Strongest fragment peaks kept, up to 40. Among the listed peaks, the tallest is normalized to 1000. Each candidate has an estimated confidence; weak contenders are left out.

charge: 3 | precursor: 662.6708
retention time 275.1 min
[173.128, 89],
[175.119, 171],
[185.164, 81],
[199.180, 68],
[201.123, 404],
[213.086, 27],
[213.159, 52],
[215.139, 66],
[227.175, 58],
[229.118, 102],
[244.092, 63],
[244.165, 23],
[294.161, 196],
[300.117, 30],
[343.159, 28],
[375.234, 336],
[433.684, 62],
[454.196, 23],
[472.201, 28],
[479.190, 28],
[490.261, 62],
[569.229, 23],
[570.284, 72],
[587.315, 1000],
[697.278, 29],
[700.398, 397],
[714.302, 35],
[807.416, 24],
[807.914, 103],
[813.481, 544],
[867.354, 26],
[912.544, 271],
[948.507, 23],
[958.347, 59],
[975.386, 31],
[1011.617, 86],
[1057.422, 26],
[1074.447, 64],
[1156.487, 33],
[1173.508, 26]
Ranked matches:
- DLNENQTC[Carbamidomethyl]VVILPDSIR 99%
PTMs: carbamidomethylation on C8 | Calculated mass: 1984.9888 Da | Bonds covered: 12 of 16 | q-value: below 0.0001 | Protein match: Cystathionine beta-synthase (TRIADDRAFT_30632, B3S7J1) | Precursor neutral mass: 1984.991 Da | Stretches of unproven order: D1-L2, N5-Q6, T7-C8, S15-I16
Fragment ions:
y1	175.119
VI-CO internal	185.164
IL-CO internal	199.180
a2	201.123
PD internal	213.086
VI internal	213.159
IL internal	227.175
b2	229.118
NE internal	244.092
y5^2	294.161
PDS internal	300.117
b3	343.159
y3	375.234
b4-H2O	454.196
b4	472.201
y4	490.261
y5-NH3	570.284
y5	587.315
b6-NH3	697.278
y6	700.398
b6	714.302
y7	813.481
y8	912.544
b8-NH3	958.347
b8	975.386
y9	1011.617
b9-NH3	1057.422
b9	1074.447
b10-NH3	1156.487
b10	1173.508

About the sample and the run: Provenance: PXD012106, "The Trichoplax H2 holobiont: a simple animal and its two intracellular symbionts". The material is from Trichoplax sp. H2. Conditions of this sample: material: whole animals. For digestion, trypsin was used. These are HCD spectra acquired on Q Exactive.